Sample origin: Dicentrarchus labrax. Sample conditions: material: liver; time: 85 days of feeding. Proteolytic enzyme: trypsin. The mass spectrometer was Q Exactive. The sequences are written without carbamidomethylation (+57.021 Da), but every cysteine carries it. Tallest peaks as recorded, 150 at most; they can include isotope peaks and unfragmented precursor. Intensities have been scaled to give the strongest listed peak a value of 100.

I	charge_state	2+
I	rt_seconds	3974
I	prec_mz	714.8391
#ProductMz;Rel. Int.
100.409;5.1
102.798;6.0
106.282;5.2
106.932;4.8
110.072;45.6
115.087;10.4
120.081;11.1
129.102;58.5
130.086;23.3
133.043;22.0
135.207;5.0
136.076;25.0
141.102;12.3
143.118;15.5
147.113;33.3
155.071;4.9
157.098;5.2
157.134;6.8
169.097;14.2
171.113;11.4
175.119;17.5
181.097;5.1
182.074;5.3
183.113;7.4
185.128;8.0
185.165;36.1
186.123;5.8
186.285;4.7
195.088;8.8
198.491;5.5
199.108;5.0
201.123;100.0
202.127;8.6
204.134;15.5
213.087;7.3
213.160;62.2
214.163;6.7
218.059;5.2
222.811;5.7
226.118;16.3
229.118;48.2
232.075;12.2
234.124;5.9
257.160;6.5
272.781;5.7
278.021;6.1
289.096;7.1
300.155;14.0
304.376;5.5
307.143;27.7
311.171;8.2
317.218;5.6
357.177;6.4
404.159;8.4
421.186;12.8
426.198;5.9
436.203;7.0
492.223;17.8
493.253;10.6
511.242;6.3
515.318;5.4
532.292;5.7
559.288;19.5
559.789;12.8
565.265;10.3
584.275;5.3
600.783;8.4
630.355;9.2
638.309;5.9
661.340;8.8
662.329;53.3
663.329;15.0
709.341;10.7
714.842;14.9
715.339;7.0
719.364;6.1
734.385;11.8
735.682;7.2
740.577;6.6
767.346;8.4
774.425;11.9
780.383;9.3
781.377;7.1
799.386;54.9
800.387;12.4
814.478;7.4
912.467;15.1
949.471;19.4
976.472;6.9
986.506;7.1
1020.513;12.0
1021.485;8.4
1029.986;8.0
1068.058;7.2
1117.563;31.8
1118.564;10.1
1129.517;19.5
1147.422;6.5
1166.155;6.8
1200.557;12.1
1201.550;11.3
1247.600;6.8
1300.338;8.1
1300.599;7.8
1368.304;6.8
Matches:
#1 DLAGCIHGLANCK, probability 99%
PTMs: only the fixed ones; Molecular formula: C58H97N19O19S2; Calculated monoisotopic mass: 1427.6650 Da; Mass error: -0.9 ppm; Cleavages seen: 10 of 12; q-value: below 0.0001; Measured neutral mass: 1427.664 Da
Fragment assignments: 110.072 Imm-H; 129.102 y1-H2O; 130.086 y1-NH3; 133.043 Imm-C(cam); 147.113 y1; 201.123 a2; 202.127 a2 13C; 229.118 b2; 289.096 int. AGC; 300.155 b3; 307.143 y2; 357.177 b4; 404.159 y3-NH3; 421.186 y3; 492.223 y4; 565.265 y10++; 600.783 y11++; 662.329 y6; 663.329 y6 13C; 714.842 p++; 715.339 p++ 13C; 767.346 b7; 799.386 y7; 800.387 y7 13C; 912.467 y8; 1129.517 y10; 1200.557 y11; 1201.550 y11 13C
Probably mixed in: LVVPASQCGSLIGK/2 at m/z 714.90, with 204.134 y2; 213.160 b2; 317.218 y3; 734.385 y7; 949.471 y9; 1020.513 y10; 1117.563 y11